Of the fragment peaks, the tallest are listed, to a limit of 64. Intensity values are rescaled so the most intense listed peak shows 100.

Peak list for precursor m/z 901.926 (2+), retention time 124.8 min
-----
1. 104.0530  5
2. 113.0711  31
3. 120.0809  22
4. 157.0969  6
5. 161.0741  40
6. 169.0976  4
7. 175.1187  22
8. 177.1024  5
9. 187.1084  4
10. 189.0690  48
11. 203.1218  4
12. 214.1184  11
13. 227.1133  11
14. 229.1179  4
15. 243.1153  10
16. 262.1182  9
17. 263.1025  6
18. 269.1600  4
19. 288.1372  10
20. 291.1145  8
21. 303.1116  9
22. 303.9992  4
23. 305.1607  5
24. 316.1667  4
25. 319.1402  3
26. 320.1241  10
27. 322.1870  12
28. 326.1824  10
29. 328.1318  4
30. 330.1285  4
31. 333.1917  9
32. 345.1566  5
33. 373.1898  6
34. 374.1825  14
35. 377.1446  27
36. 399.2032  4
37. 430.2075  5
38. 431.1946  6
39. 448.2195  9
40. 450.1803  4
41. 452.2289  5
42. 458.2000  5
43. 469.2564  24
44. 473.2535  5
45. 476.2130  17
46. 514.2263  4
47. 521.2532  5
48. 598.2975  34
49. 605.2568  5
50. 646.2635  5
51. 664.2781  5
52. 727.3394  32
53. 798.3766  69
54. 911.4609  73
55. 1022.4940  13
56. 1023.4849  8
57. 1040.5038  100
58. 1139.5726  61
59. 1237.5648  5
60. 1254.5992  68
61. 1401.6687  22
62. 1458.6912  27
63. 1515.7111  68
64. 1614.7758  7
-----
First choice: GMVGGFDVELAEEFFR
Est. probability: 0.99
Molecular formula: C82H119N19O25S; Calculated monoisotopic mass: 1801.8345 Da; Explained intensity: 80%; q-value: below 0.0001; Source protein: Imidazoleglycerol-phosphate dehydratase (hisB, A0AAI8MQ64); Neutral mass: 1801.837 Da
Peak assignments:
175.12 y1
322.19 y2
469.26 y3
598.30 y4
727.34 y5
798.38 y6
911.46 y7
1040.50 y8
1139.57 y9
1254.60 y10
1401.67 y11
1458.69 y12
1515.71 y13
1614.78 y14
189.07 b2
288.14 b3
345.16 b4
664.28 b7
305.16 y2-NH3
452.23 y3-NH3
1022.49 y8-H2O
1023.48 y8-NH3
1237.56 y10-NH3
646.26 b7-H2O
161.07 a2
157.10 internal VG
214.12 internal VGG
229.12 internal VE
262.12 internal GGF
263.10 internal FD
320.12 internal GFD
330.13 internal AEE
377.14 internal GGFD
104.05 imm(M)
120.08 imm(F)

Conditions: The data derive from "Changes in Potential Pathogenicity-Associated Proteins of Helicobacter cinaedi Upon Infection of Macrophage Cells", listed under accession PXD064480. Organism: Helicobacter cinaedi CCUG 18818 = ATCC BAA-847. Proteome of Helicobacter cinaedi strain BAA-847 was profiled under standard culture conditions and after 24 h infection of M1-type macrophages derived from donor blood, to find proteins linked to pathogenicity and foam cell formation. Experimental condition: strain: ATCC BAA-847. Digestion enzyme: trypsin. Source instrument: Q Exactive HF.